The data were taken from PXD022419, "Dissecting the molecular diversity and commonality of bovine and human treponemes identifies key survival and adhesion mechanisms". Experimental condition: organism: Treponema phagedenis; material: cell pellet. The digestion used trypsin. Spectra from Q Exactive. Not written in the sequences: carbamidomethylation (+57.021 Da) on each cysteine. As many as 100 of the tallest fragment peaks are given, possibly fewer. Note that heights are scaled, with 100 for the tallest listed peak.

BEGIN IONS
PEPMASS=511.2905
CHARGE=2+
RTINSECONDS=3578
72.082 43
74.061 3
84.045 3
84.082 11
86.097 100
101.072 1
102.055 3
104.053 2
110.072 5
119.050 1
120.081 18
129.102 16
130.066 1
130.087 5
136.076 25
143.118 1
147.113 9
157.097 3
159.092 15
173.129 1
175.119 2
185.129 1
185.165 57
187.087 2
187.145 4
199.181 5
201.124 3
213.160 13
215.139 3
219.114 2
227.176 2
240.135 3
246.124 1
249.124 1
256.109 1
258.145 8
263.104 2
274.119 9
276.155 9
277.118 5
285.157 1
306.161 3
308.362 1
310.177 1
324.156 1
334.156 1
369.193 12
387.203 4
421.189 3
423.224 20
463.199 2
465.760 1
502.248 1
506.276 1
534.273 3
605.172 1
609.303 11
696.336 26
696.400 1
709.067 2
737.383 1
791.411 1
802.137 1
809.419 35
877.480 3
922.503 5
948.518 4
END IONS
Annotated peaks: 72.082 is imm(V), 84.045 is imm(E-18), 84.082 is imm(K-17), 86.097 is imm(L/I), 102.055 is imm(E), 120.081 is imm(F), 129.102 is y1-18, 130.087 is y1-17, 147.113 is y1, 159.092 is imm(W), 173.129 is internal-IS-28, 185.165 is a2, 199.181 is internal-II-28, 201.124 is internal-IS, 213.160 is b2, 227.176 is internal-II, 246.124 is internal-SW-28, 249.124 is internal-FE-28, 256.109 is internal-SW-18, 258.145 is y2-18, 274.119 is internal-SW, 276.155 is y2, 277.118 is internal-FE, 306.161 is internal-WF-28, 334.156 is internal-WF, 369.193 is internal-ISW-18, 387.203 is internal-ISW, 421.189 is internal-SWF, 423.224 is y3, 463.199 is internal-WFE, 534.273 is internal-ISWF, 609.303 is y4, 696.336 is y5, 791.411 is y6-18, 809.419 is y6, 922.503 is y7
Match: VIISWFEK
Confidence: almost certain
Close rivals: none
PTMs: none | Explained intensity: 85% | Backbone bonds with an ion: 7 of 7 | Source protein: Flagellar basal body-associated protein FliL (fliL, A0A0B7GYU7) | Precursor neutral mass: 1020.566 Da